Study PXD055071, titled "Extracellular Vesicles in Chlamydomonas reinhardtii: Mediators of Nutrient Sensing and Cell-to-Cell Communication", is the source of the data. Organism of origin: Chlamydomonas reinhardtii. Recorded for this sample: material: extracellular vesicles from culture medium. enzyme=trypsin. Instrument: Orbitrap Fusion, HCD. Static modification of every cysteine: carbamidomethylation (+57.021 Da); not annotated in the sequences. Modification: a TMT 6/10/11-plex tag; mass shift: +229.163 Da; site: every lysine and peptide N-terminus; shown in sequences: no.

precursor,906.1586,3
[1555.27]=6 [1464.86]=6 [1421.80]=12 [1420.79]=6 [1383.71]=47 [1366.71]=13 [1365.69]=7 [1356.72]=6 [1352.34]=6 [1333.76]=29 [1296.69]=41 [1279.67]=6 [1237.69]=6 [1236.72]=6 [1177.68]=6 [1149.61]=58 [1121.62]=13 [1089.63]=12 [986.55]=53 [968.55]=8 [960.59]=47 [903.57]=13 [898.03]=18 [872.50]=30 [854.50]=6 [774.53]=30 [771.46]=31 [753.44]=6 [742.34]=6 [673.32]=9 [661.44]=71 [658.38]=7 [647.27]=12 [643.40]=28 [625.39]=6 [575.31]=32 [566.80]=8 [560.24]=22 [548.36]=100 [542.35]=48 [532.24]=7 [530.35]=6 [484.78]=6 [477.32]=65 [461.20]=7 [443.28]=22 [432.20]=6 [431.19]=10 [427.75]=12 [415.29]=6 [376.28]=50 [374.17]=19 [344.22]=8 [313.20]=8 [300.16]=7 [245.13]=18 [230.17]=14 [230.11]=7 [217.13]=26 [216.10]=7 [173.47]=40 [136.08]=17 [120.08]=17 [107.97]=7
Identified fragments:
| m/z | ion |
|---|---|
| 376.28 | y_1 +K |
| 477.32 | y_2 +T |
| 548.36 | y_3 +A |
| 661.44 | y_4 +L |
| 774.53 | y_5 +L |
| 903.57 | y_6 +E |
| 960.59 | y_7 +G |
| 1089.63 | y_8 +E |
| 1236.72 | y_9 +F |
| 1333.76 | y_10 +P |
| 1420.79 | y_11 +S |
| 344.22 | b_1 +N |
| 443.28 | b_2 +V |
| 542.35 | b_3 +V |
| 643.40 | b_4 +T |
| 771.46 | b_5 +Q |
| 872.50 | b_6 +T |
| 986.55 | b_7 +N |
| 1149.61 | b_8 +Y |
| 1296.69 | b_9 +F |
| 1383.71 | b_10 +S |
| 530.35 | y_3-H2O |
| 658.38 | y_10-H2O²⁺ |
| 625.39 | b_4-H2O |
| 753.44 | b_5-H2O |
| 854.50 | b_6-H2O |
| 1279.67 | b_9-NH3 |
| 1365.69 | b_10-H2O |
| 415.29 | a_2 |
| 1121.62 | a_8 |
| 216.10 | int(TN) |
| 217.13 | int(PF-CO) |
| 230.11 | int(TQ) |
| 245.13 | int(PF) |
| 300.16 | int(GEL) |
| 374.17 | int(PFE) |
| 431.19 | int(PFEG) |
| 461.20 | int(SPFE) |
| 560.24 | int(PFEGE) |
| 673.32 | int(PFEGEL) |
| 120.08 | imm(F) |
| 136.08 | imm(Y) |
| 230.17 | intact tag |
Peptide call: NVVTQTNYFSPFEGELLATK
Probability: 99%
Mods: only the fixed ones
Precursor error: +0.5 ppm
Bonds covered: 19 of 19
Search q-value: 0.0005
Protein: DNA-directed RNA polymerase subunit beta'' (rpoC2, Q7PCJ6)
Species: Chlamydomonas reinhardtii
Order taken from the database: none